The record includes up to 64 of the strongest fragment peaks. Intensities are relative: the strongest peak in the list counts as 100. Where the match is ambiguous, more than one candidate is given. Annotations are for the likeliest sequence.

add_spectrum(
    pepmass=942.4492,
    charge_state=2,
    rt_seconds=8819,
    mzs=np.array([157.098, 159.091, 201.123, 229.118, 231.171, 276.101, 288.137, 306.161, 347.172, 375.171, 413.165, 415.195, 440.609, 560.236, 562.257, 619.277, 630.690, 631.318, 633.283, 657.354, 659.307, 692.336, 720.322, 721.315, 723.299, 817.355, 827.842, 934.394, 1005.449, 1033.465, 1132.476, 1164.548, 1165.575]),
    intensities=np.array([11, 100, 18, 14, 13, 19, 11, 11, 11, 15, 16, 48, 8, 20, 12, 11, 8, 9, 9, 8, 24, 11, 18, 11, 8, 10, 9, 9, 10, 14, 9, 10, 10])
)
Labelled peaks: imm. W at 159.091 | a2+ at 201.123 | b2+ at 229.118 | y2+ at 231.171 | PEGE internal at 413.165 | b3+ at 415.195 | b4+ at 562.257 | b5+ at 619.277 | b6+ at 720.322 | b10+ at 1132.476 | y11+ at 1164.548
Candidates: {"DIWFGTPEGEFVSMGVI": 0.85}
PTMs: none
Chemical formula: C88H126N18O26S
Precursor mass error: +1.4 ppm
Explained intensity: 51%
Cleavages seen: 7 of 16
Protein match: Malate dehydrogenase (Mdh1, G3HDQ2)
Protein positions: 256-272
Organism: Cricetulus griseus
Measured neutral mass: 1882.884 Da
Specificity: one end was not made by the enzyme

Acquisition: The sample is from Cricetulus griseus. Experimental condition: strain: CHO-K1 (monoclonal antibody producing); material: cells; medium: SFM-II; treatment: 37 °C (no shift). Cleavage enzyme: trypsin. The spectra come from Orbitrap Eclipse, and fragmentation was by HCD.